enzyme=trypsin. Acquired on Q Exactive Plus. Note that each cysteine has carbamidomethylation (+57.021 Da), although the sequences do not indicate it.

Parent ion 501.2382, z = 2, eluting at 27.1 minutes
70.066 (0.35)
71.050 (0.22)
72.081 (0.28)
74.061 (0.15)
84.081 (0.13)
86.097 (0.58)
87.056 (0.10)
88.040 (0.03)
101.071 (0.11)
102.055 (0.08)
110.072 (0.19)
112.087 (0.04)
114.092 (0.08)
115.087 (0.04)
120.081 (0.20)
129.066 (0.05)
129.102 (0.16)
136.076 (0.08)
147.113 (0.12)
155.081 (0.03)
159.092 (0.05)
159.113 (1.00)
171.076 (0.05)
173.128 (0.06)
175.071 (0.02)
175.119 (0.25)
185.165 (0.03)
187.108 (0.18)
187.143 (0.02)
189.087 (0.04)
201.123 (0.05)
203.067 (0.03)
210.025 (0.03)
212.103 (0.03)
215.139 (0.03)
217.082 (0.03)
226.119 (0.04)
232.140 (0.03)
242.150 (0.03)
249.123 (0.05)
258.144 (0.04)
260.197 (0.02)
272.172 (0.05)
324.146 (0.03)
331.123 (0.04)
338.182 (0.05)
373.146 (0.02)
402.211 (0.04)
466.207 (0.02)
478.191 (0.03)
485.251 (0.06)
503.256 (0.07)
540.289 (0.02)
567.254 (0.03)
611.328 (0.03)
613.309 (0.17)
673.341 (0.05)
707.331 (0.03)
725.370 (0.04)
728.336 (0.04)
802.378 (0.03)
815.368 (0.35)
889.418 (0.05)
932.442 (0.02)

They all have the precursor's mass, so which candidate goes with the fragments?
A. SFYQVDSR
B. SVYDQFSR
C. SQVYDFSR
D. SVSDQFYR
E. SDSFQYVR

D, which is SVSDQFYR.

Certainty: 99%
Identified fragments: immonium V at 72.081 | immonium D at 88.040 | immonium Q at 101.071 | immonium R-NH3 at 112.087 | immonium F at 120.081 | immonium Y at 136.076 | a2 at 159.113 | SD-CO internal at 175.071 | y1 at 175.119 | b2 at 187.108 | SD internal at 203.067 | SDQ internal at 331.123 | y2 at 338.182 | SDQF internal at 478.191 | y3 at 485.251 | y4 at 613.309 | y5 at 728.336 | y6 at 815.368